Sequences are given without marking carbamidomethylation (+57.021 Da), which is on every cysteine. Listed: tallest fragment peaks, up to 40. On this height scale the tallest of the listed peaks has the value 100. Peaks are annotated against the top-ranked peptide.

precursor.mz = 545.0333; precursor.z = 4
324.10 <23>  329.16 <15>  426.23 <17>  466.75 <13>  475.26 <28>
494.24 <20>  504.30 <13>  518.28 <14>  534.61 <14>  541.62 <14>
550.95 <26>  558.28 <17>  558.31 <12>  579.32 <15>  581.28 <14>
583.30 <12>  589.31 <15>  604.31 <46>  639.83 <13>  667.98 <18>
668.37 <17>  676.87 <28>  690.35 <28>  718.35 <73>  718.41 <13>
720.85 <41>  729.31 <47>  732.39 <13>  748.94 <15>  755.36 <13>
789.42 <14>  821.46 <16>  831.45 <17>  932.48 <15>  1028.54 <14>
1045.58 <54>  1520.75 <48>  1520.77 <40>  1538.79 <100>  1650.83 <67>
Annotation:
720.85: y12++
1650.83: y14
550.95: y14+++
Call: EVGQIPIYYNHFSTGRPAK [possible]

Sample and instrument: Organism: Flavobacterium johnsoniae. Experimental condition: medium: CYE medium. Protease: trypsin. These spectra were measured on timsTOF Pro.